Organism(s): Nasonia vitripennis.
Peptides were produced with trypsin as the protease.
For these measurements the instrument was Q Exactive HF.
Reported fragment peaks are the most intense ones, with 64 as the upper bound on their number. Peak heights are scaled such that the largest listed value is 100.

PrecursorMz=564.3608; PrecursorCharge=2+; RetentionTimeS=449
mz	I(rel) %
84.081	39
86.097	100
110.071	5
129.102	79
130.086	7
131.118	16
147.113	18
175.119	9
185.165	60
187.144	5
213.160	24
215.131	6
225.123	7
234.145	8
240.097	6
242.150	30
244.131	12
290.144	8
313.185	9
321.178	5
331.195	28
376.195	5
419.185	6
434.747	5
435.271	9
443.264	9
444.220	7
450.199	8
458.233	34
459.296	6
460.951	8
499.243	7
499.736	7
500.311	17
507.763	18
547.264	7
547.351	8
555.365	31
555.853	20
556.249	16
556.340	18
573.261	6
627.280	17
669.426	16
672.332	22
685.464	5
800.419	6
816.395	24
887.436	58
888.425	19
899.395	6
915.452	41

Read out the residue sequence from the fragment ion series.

Precursor m/z 564.3608 at 2+ works out to 1126.707 Da neutral mass.

In the y series, reading runs from the C-terminus and begins at water plus a proton (19.018):
y1 147.113: +128.095 = K
y2 234.145: +87.032 = S
y3 331.195: +97.050 = P
y4 459.296: +128.101 = K
y6 685.464: +226.168 = possibly L/I + L/I
Taking the last y ion from MH+ leaves 442.25 = a stretch of undetermined residues

b series read N-terminus first; origin at a proton (1.007):
b ion 443.264: +442.257 = a stretch of undetermined residues
b ion 556.340: +113.076 = L/I
b ion 669.426: +113.086 = L/I

These steps get as far as [442.257]LLKPSK, leaving the gaps open. Read L as L or I.

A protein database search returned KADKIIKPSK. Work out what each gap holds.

Gap 442.257 -> KADK (442.254)
Its calculated mass is 1126.707 Da, and the precursor gives 1126.707.

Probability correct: 99%
Fragment annotation:
147.113 y1 +K
234.145 y2 +S
331.195 y3 +P
459.296 y4 +K
685.464 y6 +II
500.311 y9^2 +ADK
443.264 b4
556.340 b5 +I
669.426 b6 +I
129.102 y1-H2O
130.086 y1-NH3
313.185 y3-H2O
555.365 parent-H2O^2
555.853 parent-NH3^2
84.081 immonium K-NH3
86.097 immonium L/I
Probable second peptide in the scan: IVDKVDHSSK (2+, m/z 564.31): b2 213.160, y3 321.178, y4 458.233, y5 573.261, y6 672.332, y8 915.452